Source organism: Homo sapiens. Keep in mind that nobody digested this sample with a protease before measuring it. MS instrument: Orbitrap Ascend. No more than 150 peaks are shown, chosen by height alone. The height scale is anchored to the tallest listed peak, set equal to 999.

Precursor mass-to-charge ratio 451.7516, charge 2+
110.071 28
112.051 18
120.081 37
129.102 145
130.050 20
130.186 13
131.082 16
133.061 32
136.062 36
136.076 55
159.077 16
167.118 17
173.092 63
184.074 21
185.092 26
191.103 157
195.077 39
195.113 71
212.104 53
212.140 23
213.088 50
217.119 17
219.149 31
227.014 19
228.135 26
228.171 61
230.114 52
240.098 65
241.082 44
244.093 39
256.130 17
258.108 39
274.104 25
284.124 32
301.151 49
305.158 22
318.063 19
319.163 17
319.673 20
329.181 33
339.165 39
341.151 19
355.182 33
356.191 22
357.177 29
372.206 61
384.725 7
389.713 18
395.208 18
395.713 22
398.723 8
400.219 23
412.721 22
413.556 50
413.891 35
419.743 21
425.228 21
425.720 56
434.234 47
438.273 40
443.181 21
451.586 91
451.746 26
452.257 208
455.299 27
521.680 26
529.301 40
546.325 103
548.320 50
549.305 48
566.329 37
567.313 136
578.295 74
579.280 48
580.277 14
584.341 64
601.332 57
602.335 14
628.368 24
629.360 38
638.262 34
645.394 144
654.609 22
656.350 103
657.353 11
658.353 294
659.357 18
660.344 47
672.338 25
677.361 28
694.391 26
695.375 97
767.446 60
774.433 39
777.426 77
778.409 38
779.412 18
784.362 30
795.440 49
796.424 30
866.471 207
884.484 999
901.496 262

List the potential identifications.
QEVKVQTA (very strong)

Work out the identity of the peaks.
- 173.092: y2-H2O+
- 191.103: y2+
- 230.114: a2+
- 240.098: b2-H2O+
- 241.082: b2-NH3+
- 258.108: b2+
- 301.151: y3-H2O+
- 319.163: y3+
- 329.181: a3+
- 339.165: b3-H2O+
- 357.177: b3+
- 400.219: y4-H2O+
- 455.299: internal-VKVQ
- 529.301: y5-NH3+
- 546.325: y5+
- 566.329: b5-H2O+
- 567.313: b5-NH3+
- 584.341: b5+
- 628.368: y6-NH3+
- 645.394: y6+
- 694.391: b6-H2O+
- 695.375: b6-NH3+
- 774.433: y7+
- 795.440: b7-H2O+
- 796.424: b7-NH3+

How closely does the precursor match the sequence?
We calculate m/z 451.7507, so the error is +1.9 ppm.

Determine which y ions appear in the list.
y2, y3, y5, y6 and y7.